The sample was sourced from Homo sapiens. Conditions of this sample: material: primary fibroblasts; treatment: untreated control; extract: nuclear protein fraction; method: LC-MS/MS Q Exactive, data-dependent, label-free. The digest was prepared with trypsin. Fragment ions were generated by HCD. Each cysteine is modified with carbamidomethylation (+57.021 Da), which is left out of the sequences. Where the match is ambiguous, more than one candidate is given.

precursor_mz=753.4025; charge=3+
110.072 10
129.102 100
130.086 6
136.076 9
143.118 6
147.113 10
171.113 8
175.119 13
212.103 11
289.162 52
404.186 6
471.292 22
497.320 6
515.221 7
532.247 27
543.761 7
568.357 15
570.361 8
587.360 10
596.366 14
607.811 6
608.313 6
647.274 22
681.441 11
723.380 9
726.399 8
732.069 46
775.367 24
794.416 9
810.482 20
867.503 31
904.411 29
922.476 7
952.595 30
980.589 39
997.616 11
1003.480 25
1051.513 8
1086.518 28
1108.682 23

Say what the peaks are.
| m/z | ion |
|---|---|
| 175.119 | y(1) +R |
| 289.162 | y(3) +GG |
| 404.186 | y(4) +D |
| 532.247 | y(5) +Q |
| 647.274 | y(6) +D |
| 775.367 | y(7) +K |
| 904.411 | y(8) +E |
| 1003.480 | y(9) +V |
| 497.320 | b(4) |
| 568.357 | b(5) +A |
| 681.441 | b(6) +L |
| 810.482 | b(7) +E |
| 867.503 | b(8) +G |
| 980.589 | b(9) +L |
| 1108.682 | b(10) +K |
| 515.221 | y(5)-NH3 |
| 1086.518 | y(10)-CH4SO |
| 952.595 | a(9) |
| 732.069 | p-CH4SO^3 |
| 143.118 | int. GL-CO |
| 171.113 | int. GL |

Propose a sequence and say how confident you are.
RVLQALEGLKM[Oxidation]VEKDQDGGR
Estimated confidence: 0.99

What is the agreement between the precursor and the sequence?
+0.4 ppm, based on a calculated m/z of 753.4022.

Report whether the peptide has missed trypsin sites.
3 left uncut: after R1, K10 and K14.

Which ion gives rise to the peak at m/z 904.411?
The signal at m/z 904.411 is annotated y(8): the last 8 residues (EKDQDGGR), charge 1+.

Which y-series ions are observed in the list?
y1, y3, y4, y5, y6, y7, y8 and y9.